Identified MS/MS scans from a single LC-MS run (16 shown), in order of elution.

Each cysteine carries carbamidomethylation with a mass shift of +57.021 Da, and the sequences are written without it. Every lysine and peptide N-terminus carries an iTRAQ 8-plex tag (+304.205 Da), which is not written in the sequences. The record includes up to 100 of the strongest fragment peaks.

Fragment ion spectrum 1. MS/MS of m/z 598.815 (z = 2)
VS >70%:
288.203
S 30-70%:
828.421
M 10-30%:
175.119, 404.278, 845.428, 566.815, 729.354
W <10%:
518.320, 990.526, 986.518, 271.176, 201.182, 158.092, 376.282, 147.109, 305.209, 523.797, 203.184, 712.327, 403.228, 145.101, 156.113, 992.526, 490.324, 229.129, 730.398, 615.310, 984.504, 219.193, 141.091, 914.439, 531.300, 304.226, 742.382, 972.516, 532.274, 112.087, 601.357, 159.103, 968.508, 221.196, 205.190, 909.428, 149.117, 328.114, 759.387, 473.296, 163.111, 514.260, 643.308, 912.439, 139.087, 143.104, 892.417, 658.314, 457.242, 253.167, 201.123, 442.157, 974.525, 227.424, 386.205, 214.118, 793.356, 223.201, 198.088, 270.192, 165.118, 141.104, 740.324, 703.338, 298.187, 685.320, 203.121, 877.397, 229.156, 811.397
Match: VNM[+15.9949]EDLR
How sure: 99%
Ions assigned: 112.087 (R-NH3 immonium), 158.092 (y1-NH3), 175.119 (y1), 270.192 (y2-H2O), 271.176 (y2-NH3), 288.203 (y2), 376.282 (a1), 386.205 (y3-NH3), 403.228 (y3), 404.278 (b1), 490.324 (a2), 514.260 (y4-H2O), 518.320 (b2), 532.274 (y4), 566.815 (parent-CH4SO(2+)), 601.357 (b3-CH4SO), 615.310 (y5-CH4SO), 729.354 (y6-CH4SO), 793.356 (y6), 845.428 (b5-CH4SO), 892.417 (b5-NH3), 909.428 (b5)

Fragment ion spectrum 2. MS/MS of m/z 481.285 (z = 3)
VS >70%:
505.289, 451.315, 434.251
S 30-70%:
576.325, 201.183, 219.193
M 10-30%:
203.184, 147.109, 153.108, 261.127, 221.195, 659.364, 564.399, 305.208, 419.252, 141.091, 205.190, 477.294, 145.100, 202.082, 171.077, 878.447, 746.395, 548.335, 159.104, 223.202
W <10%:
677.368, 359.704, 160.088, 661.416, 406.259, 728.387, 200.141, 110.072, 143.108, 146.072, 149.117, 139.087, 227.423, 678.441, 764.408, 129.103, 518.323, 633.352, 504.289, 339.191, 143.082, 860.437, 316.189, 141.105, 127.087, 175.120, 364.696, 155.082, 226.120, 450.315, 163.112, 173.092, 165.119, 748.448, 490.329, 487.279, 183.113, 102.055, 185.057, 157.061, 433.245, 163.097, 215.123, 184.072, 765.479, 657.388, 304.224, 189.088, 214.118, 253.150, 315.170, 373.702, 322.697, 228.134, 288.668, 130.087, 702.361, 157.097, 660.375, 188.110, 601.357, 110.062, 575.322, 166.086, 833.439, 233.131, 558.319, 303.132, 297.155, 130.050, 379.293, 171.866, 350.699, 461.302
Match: EAATSNLK
How sure: 99%
Ions assigned: 102.055 (E immonium), 143.082 (int. AA), 171.077 (int. TS-H2O), 173.092 (int. AT), 184.072 (int. SN-H2O), 189.088 (int. TS), 202.082 (int. SN), 228.134 (int. NL), 406.259 (a1), 434.251 (b1), 451.315 (y1), 477.294 (a2), 487.279 (b2-H2O), 505.289 (b2), 548.335 (a3), 558.319 (b3-H2O), 564.399 (y2), 576.325 (b3), 659.364 (b4-H2O), 661.416 (y3-NH3), 677.368 (b4), 678.441 (y3), 746.395 (b5-H2O), 748.448 (y4-NH3), 764.408 (b5), 765.479 (y4), 860.437 (b6-H2O), 878.447 (b6)

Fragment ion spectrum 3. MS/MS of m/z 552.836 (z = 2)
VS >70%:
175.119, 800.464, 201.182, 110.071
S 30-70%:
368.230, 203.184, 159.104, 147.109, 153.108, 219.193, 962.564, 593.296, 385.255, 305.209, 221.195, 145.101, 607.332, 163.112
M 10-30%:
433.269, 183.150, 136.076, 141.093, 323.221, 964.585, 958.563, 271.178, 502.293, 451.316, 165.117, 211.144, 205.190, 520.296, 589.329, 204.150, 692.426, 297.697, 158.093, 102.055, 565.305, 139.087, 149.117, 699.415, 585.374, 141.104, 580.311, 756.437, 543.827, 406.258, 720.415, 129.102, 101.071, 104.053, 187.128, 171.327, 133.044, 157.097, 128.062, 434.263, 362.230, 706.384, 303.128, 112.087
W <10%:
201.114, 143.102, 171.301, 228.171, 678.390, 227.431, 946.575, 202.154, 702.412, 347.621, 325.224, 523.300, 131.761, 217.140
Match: TNSLPLR
How sure: 90%
Ions assigned: 112.087 (R-NH3 immonium), 158.093 (y1-NH3), 175.119 (y1), 271.178 (y2-NH3), 305.209 (cleaved tag), 368.230 (y3-NH3), 385.255 (y3), 406.258 (b1), 502.293 (b2-H2O), 520.296 (b2), 543.827 (parent-H2O(2+)), 585.374 (y5), 589.329 (b3-H2O), 607.332 (b3), 692.426 (a4), 699.415 (y6), 702.412 (b4-H2O), 720.415 (b4)

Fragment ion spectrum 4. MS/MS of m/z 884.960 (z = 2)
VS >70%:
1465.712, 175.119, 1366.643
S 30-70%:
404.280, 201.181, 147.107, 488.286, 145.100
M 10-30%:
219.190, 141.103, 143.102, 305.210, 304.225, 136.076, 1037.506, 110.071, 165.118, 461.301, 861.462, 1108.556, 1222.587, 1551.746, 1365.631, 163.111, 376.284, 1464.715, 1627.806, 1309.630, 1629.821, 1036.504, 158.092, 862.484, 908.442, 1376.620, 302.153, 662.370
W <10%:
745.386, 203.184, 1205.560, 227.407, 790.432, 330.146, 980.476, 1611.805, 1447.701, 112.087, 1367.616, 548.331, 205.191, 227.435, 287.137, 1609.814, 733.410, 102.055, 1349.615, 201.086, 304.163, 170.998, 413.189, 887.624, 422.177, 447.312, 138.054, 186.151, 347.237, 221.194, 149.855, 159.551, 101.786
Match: VGSNAGAYGAEALER
How sure: 99%
Ions assigned: 102.055 (E immonium), 112.087 (R-NH3 immonium), 136.076 (Y immonium), 158.092 (y1-NH3), 175.119 (y1), 287.137 (y2-NH3), 304.163 (y2), 305.210 (cleaved tag), 376.284 (a1), 404.280 (b1), 461.301 (b2), 488.286 (y4), 548.331 (b3), 662.370 (b4), 733.410 (b5), 745.386 (y7), 790.432 (b6), 861.462 (b7), 908.442 (y8), 1036.504 (y10), 1365.631 (y14)

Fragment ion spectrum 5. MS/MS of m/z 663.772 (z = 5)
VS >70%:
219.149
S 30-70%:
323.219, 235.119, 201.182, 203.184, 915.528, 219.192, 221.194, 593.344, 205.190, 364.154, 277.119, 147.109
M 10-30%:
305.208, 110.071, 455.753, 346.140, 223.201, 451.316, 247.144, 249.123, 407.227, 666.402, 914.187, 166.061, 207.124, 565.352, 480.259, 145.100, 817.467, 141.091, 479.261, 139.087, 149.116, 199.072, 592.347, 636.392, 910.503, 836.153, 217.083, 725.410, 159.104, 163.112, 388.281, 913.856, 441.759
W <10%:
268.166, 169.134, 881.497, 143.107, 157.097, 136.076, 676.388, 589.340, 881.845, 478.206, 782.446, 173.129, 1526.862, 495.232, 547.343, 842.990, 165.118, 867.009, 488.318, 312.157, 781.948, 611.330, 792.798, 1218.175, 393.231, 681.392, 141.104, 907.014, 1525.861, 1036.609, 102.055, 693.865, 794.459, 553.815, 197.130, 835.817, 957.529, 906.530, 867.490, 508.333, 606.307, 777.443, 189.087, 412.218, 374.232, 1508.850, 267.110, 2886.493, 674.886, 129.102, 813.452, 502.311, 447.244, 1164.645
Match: VFESLPHENKPVALTSYQTNK
How sure: 90%
Ions assigned: 102.055 (E immonium), 110.071 (H immonium), 136.076 (Y immonium), 451.316 (y1), 479.261 (y5(2+)), 565.352 (y2), 666.402 (y3), 777.443 (y4-NH3), 794.459 (y4), 957.529 (y5), 1036.609 (y13(2+)), 1218.175 (y16(2+)), 1508.850 (y11-NH3), 1525.861 (y11), 1526.862 (y11+i)

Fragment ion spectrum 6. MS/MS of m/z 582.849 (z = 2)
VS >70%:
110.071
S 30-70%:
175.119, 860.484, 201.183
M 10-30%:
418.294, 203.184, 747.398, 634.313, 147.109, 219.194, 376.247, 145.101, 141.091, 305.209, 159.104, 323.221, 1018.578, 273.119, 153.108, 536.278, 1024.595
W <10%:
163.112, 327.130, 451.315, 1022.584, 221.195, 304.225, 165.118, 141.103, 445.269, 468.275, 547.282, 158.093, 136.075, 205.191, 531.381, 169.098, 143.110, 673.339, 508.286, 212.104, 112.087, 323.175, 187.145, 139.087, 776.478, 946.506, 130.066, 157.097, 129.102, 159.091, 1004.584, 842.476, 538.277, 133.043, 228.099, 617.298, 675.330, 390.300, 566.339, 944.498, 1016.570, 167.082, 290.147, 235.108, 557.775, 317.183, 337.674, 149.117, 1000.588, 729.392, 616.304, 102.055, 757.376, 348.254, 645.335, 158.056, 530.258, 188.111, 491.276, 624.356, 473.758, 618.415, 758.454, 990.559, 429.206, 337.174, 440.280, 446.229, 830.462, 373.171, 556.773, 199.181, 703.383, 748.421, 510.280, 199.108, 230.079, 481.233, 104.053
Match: LLSTGVDR
How sure: 99%
Ions assigned: 112.087 (R-NH3 immonium), 158.093 (y1-NH3), 175.119 (y1), 273.119 (y2-NH3), 290.147 (y2), 373.171 (int. TGVD), 390.300 (a1), 418.294 (b1), 429.206 (y4-NH3), 446.229 (y4), 530.258 (y5-NH3), 531.381 (b2), 547.282 (y5), 616.304 (y6-H2O), 617.298 (y6-NH3), 618.415 (b3), 634.313 (y6), 729.392 (y7-H2O), 747.398 (y7), 776.478 (b5), 990.559 (b7)

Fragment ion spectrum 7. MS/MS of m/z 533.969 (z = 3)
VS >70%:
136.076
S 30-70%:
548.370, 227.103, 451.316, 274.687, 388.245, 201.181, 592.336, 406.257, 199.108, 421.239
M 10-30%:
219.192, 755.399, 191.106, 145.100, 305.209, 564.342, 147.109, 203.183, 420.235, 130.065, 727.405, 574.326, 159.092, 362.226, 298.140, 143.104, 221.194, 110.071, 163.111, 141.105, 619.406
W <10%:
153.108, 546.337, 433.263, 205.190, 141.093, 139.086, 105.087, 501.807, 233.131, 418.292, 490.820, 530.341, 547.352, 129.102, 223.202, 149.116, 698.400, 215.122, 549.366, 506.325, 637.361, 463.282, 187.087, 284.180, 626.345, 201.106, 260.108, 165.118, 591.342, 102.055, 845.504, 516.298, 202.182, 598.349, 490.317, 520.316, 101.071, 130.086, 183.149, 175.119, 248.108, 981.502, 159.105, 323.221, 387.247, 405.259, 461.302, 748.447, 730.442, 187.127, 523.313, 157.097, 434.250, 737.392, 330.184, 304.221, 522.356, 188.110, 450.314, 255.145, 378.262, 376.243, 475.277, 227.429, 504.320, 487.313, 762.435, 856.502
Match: TWYPEAPK
How sure: 99%
Ions assigned: 102.055 (E immonium), 136.076 (Y immonium), 159.092 (W immonium), 274.687 (y2(2+)), 298.140 (int. PEA), 305.209 (cleaved tag), 378.262 (a1), 406.257 (b1), 451.316 (y1), 548.370 (y2), 564.342 (a2), 574.326 (b2-H2O), 592.336 (b2), 619.406 (y3), 727.405 (a3), 730.442 (y4-H2O), 737.392 (b3-H2O), 748.447 (y4), 755.399 (b3), 845.504 (y5), 981.502 (b5)

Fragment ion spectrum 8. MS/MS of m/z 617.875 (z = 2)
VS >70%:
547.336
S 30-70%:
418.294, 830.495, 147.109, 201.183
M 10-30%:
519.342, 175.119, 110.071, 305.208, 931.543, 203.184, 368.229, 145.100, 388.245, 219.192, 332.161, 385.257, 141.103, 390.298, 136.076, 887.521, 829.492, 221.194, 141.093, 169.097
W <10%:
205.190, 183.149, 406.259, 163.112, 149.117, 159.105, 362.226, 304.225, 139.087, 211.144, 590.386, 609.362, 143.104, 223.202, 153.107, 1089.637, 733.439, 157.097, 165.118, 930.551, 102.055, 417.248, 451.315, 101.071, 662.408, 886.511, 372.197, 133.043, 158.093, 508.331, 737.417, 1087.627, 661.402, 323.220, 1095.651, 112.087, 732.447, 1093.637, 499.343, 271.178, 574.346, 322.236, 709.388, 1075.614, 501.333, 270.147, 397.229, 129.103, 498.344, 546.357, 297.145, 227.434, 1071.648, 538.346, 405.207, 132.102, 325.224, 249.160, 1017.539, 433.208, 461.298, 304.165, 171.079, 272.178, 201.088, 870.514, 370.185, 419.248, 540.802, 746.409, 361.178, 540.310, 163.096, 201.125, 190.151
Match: TPAYIPIR
How sure: 90%
Ions assigned: 112.087 (R-NH3 immonium), 136.076 (Y immonium), 158.093 (y1-NH3), 175.119 (y1), 271.178 (y2-NH3), 368.229 (y3-NH3), 385.257 (y3), 406.259 (b1), 498.344 (y4), 546.357 (a3), 574.346 (b3), 609.362 (parent-NH3(2+)), 661.402 (y5), 732.447 (y6), 737.417 (b4), 829.492 (y7)

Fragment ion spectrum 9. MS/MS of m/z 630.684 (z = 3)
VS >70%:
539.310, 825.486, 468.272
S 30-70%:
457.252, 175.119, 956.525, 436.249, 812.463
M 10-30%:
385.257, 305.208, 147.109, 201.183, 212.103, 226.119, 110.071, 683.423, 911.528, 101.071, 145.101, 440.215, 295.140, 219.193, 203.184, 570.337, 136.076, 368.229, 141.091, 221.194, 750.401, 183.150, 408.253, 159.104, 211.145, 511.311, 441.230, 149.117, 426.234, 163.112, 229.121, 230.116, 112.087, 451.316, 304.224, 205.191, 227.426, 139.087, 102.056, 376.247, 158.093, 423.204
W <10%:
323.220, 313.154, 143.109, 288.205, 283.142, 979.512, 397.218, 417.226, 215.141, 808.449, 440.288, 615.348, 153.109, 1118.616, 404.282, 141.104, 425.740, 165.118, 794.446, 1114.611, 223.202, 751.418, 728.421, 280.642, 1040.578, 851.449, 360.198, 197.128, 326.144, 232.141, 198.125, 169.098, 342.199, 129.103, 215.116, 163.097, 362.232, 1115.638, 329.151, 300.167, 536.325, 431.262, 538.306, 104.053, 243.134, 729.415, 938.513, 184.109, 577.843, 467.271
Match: YAPNTQVEILPQGR
How sure: 99%
Ions assigned: 101.071 (Q immonium), 102.056 (E immonium), 112.087 (R-NH3 immonium), 136.076 (Y immonium), 158.093 (y1-NH3), 175.119 (y1), 215.116 (y2-NH3), 232.141 (y2), 283.142 (int. APN), 342.199 (int. VEI), 360.198 (y3), 440.288 (a1), 457.252 (y4), 468.272 (b1), 511.311 (a2), 539.310 (b2), 570.337 (y5), 683.423 (y6), 750.401 (b4), 794.446 (y7-H2O), 812.463 (y7), 851.449 (b5), 911.528 (y8), 979.512 (b6)

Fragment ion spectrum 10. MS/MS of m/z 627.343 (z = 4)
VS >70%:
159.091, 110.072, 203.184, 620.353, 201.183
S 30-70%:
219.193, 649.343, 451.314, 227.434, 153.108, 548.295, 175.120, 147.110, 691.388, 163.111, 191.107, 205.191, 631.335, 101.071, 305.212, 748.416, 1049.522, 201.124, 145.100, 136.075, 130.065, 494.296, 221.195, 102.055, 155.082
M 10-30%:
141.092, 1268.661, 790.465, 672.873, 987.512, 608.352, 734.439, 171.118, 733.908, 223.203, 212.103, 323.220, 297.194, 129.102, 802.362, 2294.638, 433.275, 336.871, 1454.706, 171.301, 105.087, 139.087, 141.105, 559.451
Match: QDTVWDIEEVPRPEGK
How sure: 90%
Ions assigned: 101.071 (Q immonium), 102.055 (E immonium), 159.091 (W immonium), 305.212 (cleaved tag), 433.275 (b1), 451.314 (y1), 494.296 (y6(2+)), 548.295 (b2), 608.352 (y8(2+)), 620.353 (y3-NH3), 631.335 (b3-H2O), 649.343 (b3), 672.873 (y9(2+)), 734.439 (y4), 748.416 (b4), 1049.522 (b6)

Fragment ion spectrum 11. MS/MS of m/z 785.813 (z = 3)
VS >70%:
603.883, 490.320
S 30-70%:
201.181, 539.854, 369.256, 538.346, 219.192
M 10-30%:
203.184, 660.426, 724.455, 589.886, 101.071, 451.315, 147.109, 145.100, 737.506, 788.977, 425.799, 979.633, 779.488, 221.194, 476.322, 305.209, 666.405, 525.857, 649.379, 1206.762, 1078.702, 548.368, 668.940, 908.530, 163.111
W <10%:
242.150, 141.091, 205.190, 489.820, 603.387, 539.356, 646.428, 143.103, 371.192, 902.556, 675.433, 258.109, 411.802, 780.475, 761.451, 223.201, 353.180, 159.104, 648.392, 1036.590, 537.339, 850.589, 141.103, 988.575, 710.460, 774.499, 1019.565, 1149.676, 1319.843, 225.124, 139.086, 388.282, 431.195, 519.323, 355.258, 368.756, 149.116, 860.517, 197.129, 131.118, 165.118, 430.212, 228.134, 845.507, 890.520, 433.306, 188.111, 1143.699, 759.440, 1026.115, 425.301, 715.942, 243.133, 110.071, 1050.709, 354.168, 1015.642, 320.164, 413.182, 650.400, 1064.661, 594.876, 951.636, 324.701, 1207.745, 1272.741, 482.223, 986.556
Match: KLEVQLQELQSK
How sure: 99%
Ions assigned: 101.071 (Q immonium), 225.124 (int. LE-H2O), 228.134 (int. VQ), 242.150 (int. QL), 243.133 (int. LE), 258.109 (int. QE), 305.209 (cleaved tag), 324.701 (y3-H2O(2+)), 353.180 (int. LQE-H2O), 369.256 (b1(2+)), 371.192 (int. LQE), 425.799 (b2(2+)), 433.306 (y1-H2O), 451.315 (y1), 490.320 (b3(2+)), 538.346 (y2), 539.854 (b4(2+)), 594.876 (b5-H2O(2+)), 603.883 (b5(2+)), 648.392 (y3-H2O), 649.379 (y3-NH3), 660.426 (b6(2+)), 666.405 (y3), 715.942 (b7-NH3(2+)), 724.455 (b7(2+)), 737.506 (b1), 779.488 (y4), 788.977 (b8(2+)), 850.589 (b2), 890.520 (y5-H2O), 908.530 (y5), 951.636 (a3), 979.633 (b3), 1019.565 (y6-NH3), 1036.590 (y6), 1050.709 (a4), 1078.702 (b4), 1149.676 (y7), 1206.762 (b5), 1319.843 (b6)

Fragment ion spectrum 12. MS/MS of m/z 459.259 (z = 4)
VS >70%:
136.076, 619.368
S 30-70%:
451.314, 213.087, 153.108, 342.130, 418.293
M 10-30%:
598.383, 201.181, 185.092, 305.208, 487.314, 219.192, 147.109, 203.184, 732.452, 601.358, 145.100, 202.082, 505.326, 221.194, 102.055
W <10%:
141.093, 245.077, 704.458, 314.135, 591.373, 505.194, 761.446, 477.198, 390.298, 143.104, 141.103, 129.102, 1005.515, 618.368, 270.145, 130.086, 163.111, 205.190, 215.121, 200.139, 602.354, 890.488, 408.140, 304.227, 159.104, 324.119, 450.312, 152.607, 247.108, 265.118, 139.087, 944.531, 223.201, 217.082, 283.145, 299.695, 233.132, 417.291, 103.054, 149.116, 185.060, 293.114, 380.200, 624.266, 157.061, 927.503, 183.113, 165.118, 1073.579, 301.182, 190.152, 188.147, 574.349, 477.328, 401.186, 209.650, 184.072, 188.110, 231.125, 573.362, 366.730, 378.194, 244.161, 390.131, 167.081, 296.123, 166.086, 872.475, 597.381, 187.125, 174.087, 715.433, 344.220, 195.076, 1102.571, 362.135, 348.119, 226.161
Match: ISNIPDEYFK
How sure: 99%
Ions assigned: 102.055 (E immonium), 136.076 (Y immonium), 174.087 (int. SN-CO), 184.072 (int. SN-H2O), 185.092 (int. PD-CO), 202.082 (int. SN), 213.087 (int. PD), 217.082 (int. DE-CO), 226.161 (y1(2+)), 245.077 (int. DE), 265.118 (int. EY-CO), 293.114 (int. EY), 299.695 (y2(2+)), 305.208 (cleaved tag), 324.119 (int. PDE-H2O), 342.130 (int. PDE), 390.298 (a1), 408.140 (int. DEY), 418.293 (b1), 451.314 (y1), 477.328 (a2), 487.314 (b2-H2O), 505.194 (int. PDEY), 505.326 (b2), 591.373 (a3), 598.383 (y2), 601.358 (b3-H2O), 619.368 (b3), 704.458 (a4), 732.452 (b4), 761.446 (y3), 872.475 (y4-H2O), 890.488 (y4), 927.503 (b6-NH3), 944.531 (b6), 1005.515 (y5), 1073.579 (b7), 1102.571 (y6)

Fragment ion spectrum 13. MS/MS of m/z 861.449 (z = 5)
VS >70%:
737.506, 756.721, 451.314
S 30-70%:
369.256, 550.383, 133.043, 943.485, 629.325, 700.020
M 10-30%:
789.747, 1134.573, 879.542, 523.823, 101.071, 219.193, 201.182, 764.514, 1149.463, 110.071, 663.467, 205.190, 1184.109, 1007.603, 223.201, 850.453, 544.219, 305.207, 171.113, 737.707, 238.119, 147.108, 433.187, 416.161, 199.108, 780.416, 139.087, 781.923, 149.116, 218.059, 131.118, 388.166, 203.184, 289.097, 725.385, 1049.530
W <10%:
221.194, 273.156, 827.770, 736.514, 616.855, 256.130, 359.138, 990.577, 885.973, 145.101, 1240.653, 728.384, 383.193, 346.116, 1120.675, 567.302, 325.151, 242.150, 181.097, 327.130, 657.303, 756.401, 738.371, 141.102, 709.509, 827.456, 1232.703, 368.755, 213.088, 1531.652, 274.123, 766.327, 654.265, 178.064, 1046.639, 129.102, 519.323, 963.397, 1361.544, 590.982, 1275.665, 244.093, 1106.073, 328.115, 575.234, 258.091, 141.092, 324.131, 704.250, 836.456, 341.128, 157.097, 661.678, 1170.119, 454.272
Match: KPPDADGCLHADPDLGVLCPTGCQLQDTLVK
How sure: 99%
Ions assigned: 101.071 (Q immonium), 110.071 (H immonium), 129.102 (int. GV-CO), 133.043 (C(cam) immonium), 157.097 (int. GV), 171.113 (int. LG), 181.097 (int. PT-H2O), 199.108 (int. PT), 218.059 (int. GC), 238.119 (int. PTG-H2O), 242.150 (int. QL), 244.093 (int. QD), 256.130 (int. PTG), 258.091 (int. CP), 274.123 (int. CL), 289.097 (int. CQ), 324.131 (int. HAD), 328.115 (int. DPD), 341.128 (int. CPT-H2O), 346.116 (int. GCQ), 359.138 (int. CPT), 369.256 (b1(2+)), 383.193 (int. PDLG), 416.161 (int. CPTG), 451.314 (y1), 523.823 (b4(2+)), 544.219 (int. PTGCQ), 550.383 (y2), 567.302 (b10(3+)), 590.982 (b11(3+)), 616.855 (b6(2+)), 629.325 (b12(3+)), 657.303 (int. PTGCQL), 661.678 (b13(3+)), 663.467 (y3), 700.020 (b14(3+)), 709.509 (a1), 725.385 (b8(2+)), 737.506 (b1), 737.707 (b15(3+)), 756.721 (b16(3+)), 764.514 (y4), 781.923 (b9(2+)), 789.747 (b17(3+)), 850.453 (b10(2+)), 879.542 (y5), 885.973 (b11(2+)), 943.485 (b12(2+)), 990.577 (y6-NH3), 1007.603 (y6), 1046.639 (b4), 1049.530 (b14(2+)), 1106.073 (b15(2+)), 1120.675 (y7), 1134.573 (b16(2+)), 1184.109 (b17(2+)), 1232.703 (b6), 1240.653 (b18(2+))

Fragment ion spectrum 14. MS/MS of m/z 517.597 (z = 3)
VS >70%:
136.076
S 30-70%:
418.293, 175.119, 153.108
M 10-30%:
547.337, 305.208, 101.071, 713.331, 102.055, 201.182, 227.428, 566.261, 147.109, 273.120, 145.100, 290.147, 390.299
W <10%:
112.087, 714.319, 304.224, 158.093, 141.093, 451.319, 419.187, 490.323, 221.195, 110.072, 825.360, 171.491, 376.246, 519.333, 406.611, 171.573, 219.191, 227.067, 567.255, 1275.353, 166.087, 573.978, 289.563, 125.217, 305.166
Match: IEYQFFEDR
How sure: 99%
Ions assigned: 101.071 (Q immonium), 102.055 (E immonium), 112.087 (R-NH3 immonium), 136.076 (Y immonium), 158.093 (y1-NH3), 175.119 (y1), 273.120 (y2-NH3), 290.147 (y2), 390.299 (a1), 418.293 (b1), 419.187 (y3), 547.337 (b2), 566.261 (y4), 567.255 (y8(2+)), 713.331 (y5)

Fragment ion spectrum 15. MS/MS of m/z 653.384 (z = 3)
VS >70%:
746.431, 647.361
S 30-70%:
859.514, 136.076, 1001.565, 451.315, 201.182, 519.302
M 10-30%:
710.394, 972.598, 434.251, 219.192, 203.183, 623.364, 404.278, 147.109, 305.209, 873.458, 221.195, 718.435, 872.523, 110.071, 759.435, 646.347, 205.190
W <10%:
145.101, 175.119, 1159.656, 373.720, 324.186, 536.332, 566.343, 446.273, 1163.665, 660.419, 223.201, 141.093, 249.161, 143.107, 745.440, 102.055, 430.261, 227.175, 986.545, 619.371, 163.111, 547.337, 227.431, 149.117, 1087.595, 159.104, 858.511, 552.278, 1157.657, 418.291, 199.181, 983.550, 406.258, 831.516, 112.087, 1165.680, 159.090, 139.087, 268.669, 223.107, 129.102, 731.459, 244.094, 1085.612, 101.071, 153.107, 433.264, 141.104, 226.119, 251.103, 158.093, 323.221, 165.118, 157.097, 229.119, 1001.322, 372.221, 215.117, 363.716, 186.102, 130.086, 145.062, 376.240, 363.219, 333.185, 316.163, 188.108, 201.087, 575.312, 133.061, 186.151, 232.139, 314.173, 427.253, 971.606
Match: VDQVIILYSGDK
How sure: 99%
Ions assigned: 101.071 (Q immonium), 136.076 (Y immonium), 199.181 (int. II-CO), 223.107 (int. YS-CO), 227.175 (int. II), 244.094 (int. DQ), 251.103 (int. YS), 305.209 (cleaved tag), 404.278 (b1), 451.315 (y1), 519.302 (b2), 566.343 (y2), 619.371 (a3), 623.364 (y3), 647.361 (b3), 710.394 (y4), 718.435 (a4), 746.431 (b4), 831.516 (a5), 859.514 (b5), 873.458 (y5), 972.598 (b6), 986.545 (y6)
Probable second peptide in the scan: EILAELTGR/2 at m/z 653.38, with 175.119 (y1), 232.139 (y2), 333.185 (y3), 446.273 (y4), 547.337 (b2), 575.312 (y5), 646.347 (y6), 660.419 (b3), 731.459 (b4), 759.435 (y7)

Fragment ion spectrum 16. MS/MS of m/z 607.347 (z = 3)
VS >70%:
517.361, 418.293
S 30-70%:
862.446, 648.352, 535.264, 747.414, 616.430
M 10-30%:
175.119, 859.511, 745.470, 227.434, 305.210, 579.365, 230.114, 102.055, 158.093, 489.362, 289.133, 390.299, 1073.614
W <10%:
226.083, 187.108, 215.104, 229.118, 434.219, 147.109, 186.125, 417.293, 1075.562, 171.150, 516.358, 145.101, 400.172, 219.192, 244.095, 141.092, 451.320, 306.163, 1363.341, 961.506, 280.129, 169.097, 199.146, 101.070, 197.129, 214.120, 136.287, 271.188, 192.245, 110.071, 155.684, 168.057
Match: LVVENVDVLTQMR
How sure: 99%
Ions assigned: 101.070 (Q immonium), 102.055 (E immonium), 158.093 (y1-NH3), 171.150 (int. VV-CO), 175.119 (y1), 186.125 (int. NV-CO), 187.108 (int. VD-CO), 199.146 (int. VV), 214.120 (int. NV), 215.104 (int. VD), 229.118 (int. VE), 230.114 (int. TQ), 289.133 (y2-NH3), 305.210 (cleaved tag), 306.163 (y2), 390.299 (a1), 418.293 (b1), 434.219 (y3), 489.362 (a2), 517.361 (b2), 535.264 (y4), 616.430 (b3), 648.352 (y5), 745.470 (b4), 747.414 (y6), 859.511 (b5), 862.446 (y7), 961.506 (y8), 1073.614 (b7), 1075.562 (y9)

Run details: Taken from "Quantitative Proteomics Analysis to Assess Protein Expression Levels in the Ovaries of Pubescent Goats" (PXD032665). The sample under study is from Capra hircus. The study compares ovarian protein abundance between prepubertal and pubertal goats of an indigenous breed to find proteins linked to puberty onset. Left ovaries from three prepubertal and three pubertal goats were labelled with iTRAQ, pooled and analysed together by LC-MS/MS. Protein cleavage by trypsin. The instrument used was Q Exactive HF.